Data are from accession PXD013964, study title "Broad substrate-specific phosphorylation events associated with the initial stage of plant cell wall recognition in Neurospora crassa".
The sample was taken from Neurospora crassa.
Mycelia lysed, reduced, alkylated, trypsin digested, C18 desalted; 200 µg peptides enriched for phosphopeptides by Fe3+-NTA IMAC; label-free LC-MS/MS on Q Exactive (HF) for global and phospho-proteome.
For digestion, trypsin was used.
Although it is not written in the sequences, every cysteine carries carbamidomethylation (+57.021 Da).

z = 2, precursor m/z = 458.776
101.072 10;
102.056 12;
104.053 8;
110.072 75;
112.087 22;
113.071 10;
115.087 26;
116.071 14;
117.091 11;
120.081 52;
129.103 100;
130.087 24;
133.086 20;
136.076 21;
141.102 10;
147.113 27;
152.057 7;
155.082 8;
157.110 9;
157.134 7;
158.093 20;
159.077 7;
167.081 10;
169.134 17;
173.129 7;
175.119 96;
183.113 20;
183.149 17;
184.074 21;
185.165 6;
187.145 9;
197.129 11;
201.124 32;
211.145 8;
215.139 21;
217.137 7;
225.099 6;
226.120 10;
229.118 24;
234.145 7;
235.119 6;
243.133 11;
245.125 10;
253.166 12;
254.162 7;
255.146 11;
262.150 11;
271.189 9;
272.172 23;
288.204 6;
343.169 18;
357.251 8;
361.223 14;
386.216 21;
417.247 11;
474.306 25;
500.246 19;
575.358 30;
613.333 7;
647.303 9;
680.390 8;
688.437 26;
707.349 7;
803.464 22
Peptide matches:
1) LDLTLVSR (99%)
Calculated monoisotopic mass: 915.5389 Da; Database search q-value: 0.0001; From protein: fumarate reductase (NADH) (NCU02580, Q7SHN7); Residues: 105-112; Species: Neurospora crassa; Precursor neutral mass: 915.537 Da
Interpreted peaks:
101.072 10 (?);
102.056 12 (?);
104.053 8 (?);
110.072 75 (?);
112.087 22 (immonium R-NH3);
113.071 10 (?);
115.087 26 (?);
116.071 14 (?);
117.091 11 (?);
120.081 52 (?);
129.103 100 (?);
130.087 24 (?);
133.086 20 (?);
136.076 21 (?);
141.102 10 (?);
147.113 27 (?);
152.057 7 (?);
155.082 8 (?);
157.110 9 (y1-H2O);
157.134 7 (?);
158.093 20 (y1-NH3);
159.077 7 (?);
167.081 10 (?);
169.134 17 (?);
173.129 7 (?);
175.119 96 (y1);
183.113 20 (?);
183.149 17 (?);
184.074 21 (?);
185.165 6 (?);
187.145 9 (?);
197.129 11 (?);
201.124 32 (a2);
211.145 8 (?);
215.139 21 (?);
217.137 7 (?);
225.099 6 (?);
226.120 10 (?);
229.118 24 (b2);
234.145 7 (?);
235.119 6 (?);
243.133 11 (?);
245.125 10 (y2-NH3);
253.166 12 (?);
254.162 7 (?);
255.146 11 (?);
262.150 11 (y2);
271.189 9 (?);
272.172 23 (?);
288.204 6 (?);
343.169 18 (?);
357.251 8 (?);
361.223 14 (y3);
386.216 21 (?);
417.247 11 (?);
474.306 25 (y4);
500.246 19 (?);
575.358 30 (y5);
613.333 7 (?);
647.303 9 (?);
680.390 8 (?);
688.437 26 (y6);
707.349 7 (?);
803.464 22 (y7)